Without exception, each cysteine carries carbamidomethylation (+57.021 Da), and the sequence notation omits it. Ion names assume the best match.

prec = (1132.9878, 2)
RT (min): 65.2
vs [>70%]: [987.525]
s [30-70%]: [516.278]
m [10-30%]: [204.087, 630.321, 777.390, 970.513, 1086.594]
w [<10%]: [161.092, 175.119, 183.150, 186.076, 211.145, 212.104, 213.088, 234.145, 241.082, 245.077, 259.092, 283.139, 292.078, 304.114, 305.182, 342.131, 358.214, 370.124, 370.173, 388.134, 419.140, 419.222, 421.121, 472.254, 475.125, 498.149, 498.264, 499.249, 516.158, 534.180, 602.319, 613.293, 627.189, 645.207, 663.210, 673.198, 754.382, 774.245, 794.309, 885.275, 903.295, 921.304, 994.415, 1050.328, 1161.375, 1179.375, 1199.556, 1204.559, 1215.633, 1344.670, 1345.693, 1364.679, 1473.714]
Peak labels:
ion	m/z
y9	987.525
y5	516.278
y6	630.321
y10	1086.594
y7	777.390
y13	1473.714
y11	1215.633
internal EE	259.092
y6-NH3	613.293
internal PLFN	472.254
y12	1344.670
y2	234.145
b5-H2O	516.158
internal PNA	283.139
internal NP	212.104
b7-H2O	774.245
b10	1179.375
b8	921.304
b8-H2O	903.295
internal PL-CO	183.150
internal EE-H2O	241.082
y3	305.182
y5-H2O	498.264
b10-H2O	1161.375
b4	419.140
internal PNAS	370.173
internal EEE	388.134
y5-NH3	499.249
b6	663.210
internal PLF	358.214
internal EEE-H2O	370.124
b9	1050.328
y4	419.222
internal PL	211.145
b6-H2O	645.207
b3	304.114
internal DE	245.077
a2	161.092
Leading candidate: TSDDDEEEEEVPLFNPNASK (almost certain)
Elemental formula: C94H141N23O42
Mass error: +0.3 ppm
Matched intensity: 79%
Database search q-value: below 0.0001
Protein: Phosphatidate cytidylyltransferase (DPMN_035705, A0A9D4RN92)
Residues: 26-45
Organism: Dreissena polymorpha
Measured neutral mass: 2263.961 Da

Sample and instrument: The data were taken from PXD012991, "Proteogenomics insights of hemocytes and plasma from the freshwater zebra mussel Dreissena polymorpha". organism=Dreissena polymorpha. Digest: trypsin. Instrument: Q Exactive.